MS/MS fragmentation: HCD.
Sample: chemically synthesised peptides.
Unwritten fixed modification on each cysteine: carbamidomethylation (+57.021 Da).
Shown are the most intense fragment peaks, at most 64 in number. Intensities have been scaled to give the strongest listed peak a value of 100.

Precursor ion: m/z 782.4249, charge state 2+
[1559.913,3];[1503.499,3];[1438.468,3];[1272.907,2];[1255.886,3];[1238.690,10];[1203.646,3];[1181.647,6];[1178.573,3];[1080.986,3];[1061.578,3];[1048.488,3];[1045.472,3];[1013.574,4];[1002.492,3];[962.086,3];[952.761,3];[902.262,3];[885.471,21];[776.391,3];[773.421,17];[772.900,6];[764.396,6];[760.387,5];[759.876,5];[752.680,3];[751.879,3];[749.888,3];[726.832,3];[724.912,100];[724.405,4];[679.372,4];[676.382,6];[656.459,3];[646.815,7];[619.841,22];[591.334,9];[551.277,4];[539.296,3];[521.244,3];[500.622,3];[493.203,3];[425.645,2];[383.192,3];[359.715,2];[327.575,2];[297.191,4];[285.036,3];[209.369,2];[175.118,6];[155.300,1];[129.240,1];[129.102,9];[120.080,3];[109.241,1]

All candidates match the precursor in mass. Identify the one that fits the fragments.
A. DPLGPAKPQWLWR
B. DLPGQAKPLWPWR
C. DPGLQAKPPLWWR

Pick A, DPLGPAKPQWLWR.

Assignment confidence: 0.99
Annotation:
175.118: y1
885.471: y6
1013.574: y7
1181.647: y9
591.334: y9^2
1238.690: y10
619.841: y10^2
676.382: y11^2
724.912: y12^2
383.192: b4
551.277: b6
679.372: b7
1203.646: b11
773.421: precursor-H2O^2
297.191: internal PAK